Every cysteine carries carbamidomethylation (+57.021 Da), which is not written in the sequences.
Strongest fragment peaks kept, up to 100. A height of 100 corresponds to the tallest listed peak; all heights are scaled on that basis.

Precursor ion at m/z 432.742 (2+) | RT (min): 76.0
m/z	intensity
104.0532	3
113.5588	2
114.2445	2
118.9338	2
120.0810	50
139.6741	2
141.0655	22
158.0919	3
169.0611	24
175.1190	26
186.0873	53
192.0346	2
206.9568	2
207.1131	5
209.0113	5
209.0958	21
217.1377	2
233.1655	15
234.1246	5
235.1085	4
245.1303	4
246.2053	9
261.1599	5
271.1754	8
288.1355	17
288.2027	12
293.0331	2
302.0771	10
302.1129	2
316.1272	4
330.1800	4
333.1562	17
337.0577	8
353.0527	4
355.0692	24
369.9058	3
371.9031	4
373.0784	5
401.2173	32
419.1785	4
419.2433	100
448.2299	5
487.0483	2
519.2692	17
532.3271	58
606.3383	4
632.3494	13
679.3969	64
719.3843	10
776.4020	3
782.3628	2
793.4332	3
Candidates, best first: {"ANFIMLR": "near certain"}
Calculated monoisotopic mass: 863.4687 Da
Cleavages seen: 6 of 6
Stretches of unproven order: none
Ion assignments: immonium M (104.0532), immonium F (120.0810), a2 (158.0919), b2-NH3 (169.0611), y1 (175.1190), b2 (186.0873), internal-IM-CO (217.1377), internal-FI-CO (233.1655), internal-IM (245.1303), internal-FI (261.1599), y2-NH3 (271.1754), y2 (288.2027), b3-NH3 (316.1272), b3 (333.1562), y3 (419.2433), y4 (532.3271), y5 (679.3969), y6 (793.4332)

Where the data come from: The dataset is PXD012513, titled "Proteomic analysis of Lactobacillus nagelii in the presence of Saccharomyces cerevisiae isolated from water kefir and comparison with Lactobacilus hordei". Sample conditions: organism: Liquorilactobacillus hordei; strain: TMW 1.1822; material: whole culture cells; treatment: none (single culture); time: 10 hour; medium: water kefir medium. The proteins had been digested by trypsin. Mass spectrometer: Q Exactive HF. Fragmentation method: HCD.